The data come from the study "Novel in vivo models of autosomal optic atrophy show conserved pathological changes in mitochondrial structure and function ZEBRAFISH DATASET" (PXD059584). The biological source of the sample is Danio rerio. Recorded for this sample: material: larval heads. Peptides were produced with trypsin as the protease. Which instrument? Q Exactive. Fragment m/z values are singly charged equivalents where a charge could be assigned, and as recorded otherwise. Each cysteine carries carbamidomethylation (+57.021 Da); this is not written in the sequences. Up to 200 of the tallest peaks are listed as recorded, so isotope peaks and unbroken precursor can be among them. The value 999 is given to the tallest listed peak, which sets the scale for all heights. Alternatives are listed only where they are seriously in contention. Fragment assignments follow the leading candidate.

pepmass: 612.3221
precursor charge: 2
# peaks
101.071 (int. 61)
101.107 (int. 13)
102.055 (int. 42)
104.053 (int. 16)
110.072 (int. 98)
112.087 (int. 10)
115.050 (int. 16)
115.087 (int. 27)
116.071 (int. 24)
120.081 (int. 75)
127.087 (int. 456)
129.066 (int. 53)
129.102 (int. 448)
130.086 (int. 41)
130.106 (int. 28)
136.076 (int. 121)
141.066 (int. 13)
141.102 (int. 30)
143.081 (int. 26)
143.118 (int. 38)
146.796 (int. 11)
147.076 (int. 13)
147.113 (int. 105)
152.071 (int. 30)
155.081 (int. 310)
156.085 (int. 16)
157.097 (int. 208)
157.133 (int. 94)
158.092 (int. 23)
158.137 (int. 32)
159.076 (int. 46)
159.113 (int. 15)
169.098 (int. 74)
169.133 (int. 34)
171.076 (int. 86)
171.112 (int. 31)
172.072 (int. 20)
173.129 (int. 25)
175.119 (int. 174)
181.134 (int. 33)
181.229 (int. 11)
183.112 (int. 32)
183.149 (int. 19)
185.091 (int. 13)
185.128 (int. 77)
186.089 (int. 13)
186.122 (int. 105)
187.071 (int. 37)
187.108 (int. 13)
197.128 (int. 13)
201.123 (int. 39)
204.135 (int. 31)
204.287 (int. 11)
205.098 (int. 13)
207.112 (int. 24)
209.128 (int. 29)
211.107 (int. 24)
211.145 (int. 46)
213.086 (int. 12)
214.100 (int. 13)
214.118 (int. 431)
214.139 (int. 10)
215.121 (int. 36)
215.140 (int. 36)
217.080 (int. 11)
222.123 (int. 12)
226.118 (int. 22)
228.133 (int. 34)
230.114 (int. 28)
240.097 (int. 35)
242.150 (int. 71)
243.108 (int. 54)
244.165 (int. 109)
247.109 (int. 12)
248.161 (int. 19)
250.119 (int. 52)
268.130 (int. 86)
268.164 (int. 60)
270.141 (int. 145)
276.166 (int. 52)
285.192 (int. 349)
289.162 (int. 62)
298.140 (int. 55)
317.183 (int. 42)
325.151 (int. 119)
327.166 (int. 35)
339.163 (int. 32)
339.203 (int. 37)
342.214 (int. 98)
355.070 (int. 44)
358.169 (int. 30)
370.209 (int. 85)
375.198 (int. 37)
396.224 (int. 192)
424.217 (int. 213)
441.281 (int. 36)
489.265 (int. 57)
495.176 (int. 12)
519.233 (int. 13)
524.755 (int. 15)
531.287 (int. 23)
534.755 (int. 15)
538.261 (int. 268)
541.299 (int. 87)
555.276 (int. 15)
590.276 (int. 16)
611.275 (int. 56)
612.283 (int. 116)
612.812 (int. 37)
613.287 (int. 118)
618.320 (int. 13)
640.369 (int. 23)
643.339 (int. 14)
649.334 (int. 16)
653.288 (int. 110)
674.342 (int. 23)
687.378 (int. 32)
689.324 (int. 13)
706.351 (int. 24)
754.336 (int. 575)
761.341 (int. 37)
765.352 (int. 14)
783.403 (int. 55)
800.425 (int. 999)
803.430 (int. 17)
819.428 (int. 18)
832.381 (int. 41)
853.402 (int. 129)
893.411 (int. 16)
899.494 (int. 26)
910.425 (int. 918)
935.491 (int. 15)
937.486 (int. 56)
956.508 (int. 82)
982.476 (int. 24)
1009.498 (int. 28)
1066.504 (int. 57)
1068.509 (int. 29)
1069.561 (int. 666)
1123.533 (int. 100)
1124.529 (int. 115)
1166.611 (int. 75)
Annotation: 175.119 y1 +R, 289.162 y3 +GG, 531.287 y5 +IE, 687.378 y7 +GV, 800.425 y8 +P[+15.9949], 899.494 y9 +V, 956.508 y10 +G, 1069.561 y11 +P[+15.9949], 1166.611 y12 +P, 155.081 b2 +GP, 268.130 b3 +P[+15.9949], 325.151 b4 +G, 424.217 b5 +V, 935.491 b10, 158.092 y1-NH3, 783.403 y8-NH3, 250.119 b3-H2O, 127.087 a2, 396.224 a5, 327.166 internal GVP[+15.9949]G, 102.055 imm. E, 112.087 imm. R-NH3, 156.085 b2 13C
First choice: GPP[+15.9949]GVP[+15.9949]GVIEGGR
Estimated probability: 0.90
Modifications: oxidation on P3 and oxidation on P6
Chemical formula: C52H86N16O18
Calculated monoisotopic mass: 1222.6306 Da
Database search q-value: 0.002
From protein: Collagen alpha-6(IV) chain isoform X1 (col4a6, A0A8M6Z091)
Taxon: Danio rerio
Precursor neutral mass: 1222.630 Da
Residues whose order the peaks leave open: G7-V8, I9-E10